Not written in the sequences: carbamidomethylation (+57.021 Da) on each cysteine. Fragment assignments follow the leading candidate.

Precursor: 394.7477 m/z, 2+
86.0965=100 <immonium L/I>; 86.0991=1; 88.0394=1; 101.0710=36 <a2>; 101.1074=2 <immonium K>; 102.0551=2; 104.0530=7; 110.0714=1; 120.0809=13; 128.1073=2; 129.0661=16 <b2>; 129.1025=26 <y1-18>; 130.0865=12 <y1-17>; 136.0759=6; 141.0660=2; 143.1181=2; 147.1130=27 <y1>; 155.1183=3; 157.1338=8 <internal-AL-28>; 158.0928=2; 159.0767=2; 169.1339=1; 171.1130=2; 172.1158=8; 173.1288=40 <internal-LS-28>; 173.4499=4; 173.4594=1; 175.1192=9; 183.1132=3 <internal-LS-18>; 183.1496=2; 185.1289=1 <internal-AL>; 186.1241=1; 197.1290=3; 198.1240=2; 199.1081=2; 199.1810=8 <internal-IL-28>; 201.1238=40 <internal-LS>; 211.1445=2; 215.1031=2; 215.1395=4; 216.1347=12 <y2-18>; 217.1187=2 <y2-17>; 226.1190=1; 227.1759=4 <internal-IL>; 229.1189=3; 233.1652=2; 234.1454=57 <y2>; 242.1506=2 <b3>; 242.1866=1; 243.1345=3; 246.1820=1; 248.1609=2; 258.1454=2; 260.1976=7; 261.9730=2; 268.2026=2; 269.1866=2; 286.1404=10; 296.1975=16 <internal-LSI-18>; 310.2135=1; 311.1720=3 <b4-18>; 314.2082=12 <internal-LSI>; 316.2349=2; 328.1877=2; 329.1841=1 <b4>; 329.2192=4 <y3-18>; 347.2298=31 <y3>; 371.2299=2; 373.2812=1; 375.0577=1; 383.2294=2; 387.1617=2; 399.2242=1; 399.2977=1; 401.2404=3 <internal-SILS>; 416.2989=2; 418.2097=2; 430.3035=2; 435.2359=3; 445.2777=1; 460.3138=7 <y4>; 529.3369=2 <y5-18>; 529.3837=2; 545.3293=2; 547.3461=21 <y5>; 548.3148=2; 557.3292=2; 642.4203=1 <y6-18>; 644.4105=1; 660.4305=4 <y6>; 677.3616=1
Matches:
* GALSILSK: confident
Monoisotopic mass: 787.4804 Da
Intensity explained: 76%
Cleavages seen: 6 of 7
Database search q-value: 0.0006
Species: Fusobacterium nucleatum

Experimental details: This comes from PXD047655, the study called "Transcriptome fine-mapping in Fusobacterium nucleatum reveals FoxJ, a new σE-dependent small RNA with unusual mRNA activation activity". The sample material stems from Fusobacterium nucleatum subsp. nucleatum ATCC 23726. Sample conditions: strain: ATCC 23726; material: cells; genome: NZ_CP028109.1. Proteins were subjected to digestion with trypsin. The instrument was Orbitrap Fusion, and the fragmentation method was HCD.